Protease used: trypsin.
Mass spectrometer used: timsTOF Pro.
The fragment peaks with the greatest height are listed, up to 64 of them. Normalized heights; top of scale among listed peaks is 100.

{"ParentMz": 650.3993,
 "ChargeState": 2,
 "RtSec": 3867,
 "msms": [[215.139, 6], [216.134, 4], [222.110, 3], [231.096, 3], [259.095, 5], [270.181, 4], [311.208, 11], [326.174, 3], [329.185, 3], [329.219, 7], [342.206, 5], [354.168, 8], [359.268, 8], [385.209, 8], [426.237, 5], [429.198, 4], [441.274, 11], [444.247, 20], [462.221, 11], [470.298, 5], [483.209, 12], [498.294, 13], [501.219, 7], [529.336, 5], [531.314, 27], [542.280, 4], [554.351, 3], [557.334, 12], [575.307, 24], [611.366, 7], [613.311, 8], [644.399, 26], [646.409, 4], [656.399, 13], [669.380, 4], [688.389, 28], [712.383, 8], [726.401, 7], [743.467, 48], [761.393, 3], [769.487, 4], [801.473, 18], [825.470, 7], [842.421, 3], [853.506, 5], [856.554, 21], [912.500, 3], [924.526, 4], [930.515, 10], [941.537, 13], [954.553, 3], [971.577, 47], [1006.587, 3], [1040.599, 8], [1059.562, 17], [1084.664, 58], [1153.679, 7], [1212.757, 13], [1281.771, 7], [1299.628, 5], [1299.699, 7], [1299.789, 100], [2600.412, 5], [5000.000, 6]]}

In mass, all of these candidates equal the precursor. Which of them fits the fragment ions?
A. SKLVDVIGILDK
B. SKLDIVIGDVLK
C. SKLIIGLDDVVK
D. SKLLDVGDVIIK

It's B: SKLDIVIGDVLK. b and y ions matched in the spectrum: 6 for A, 17 for B, 8 for C and 11 for D.

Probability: 99%
Ion assignments: 1299.789 (precursor), 1084.664 (y10), 743.467 (y7), 971.577 (y9), 531.314 (y5), 644.399 (y6), 856.554 (y8), 444.247 (b4), 941.537 (b9), 656.399 (b6), 1212.757 (y11), 557.334 (b5), 311.208 (b3-H2O), 441.274 (internal LDIV), 1040.599 (b10), 385.209 (internal VIGD), 359.268 (y3), 329.219 (b3), 1153.679 (b11), 529.336 (a5), 470.298 (internal KLDI), 426.237 (b4-H2O), 342.206 (internal LDI), 216.134 (b2), 769.487 (b7), 270.181 (internal VIG), 954.553 (y9-NH3)
Likely co-fragmented peptide: ELEEILLDEAK/2 at m/z 651.35, with 462.221 (y4), 501.219 (b4), 575.307 (y5), 688.389 (y6), 801.473 (y7), 930.515 (y8), 1059.562 (y9)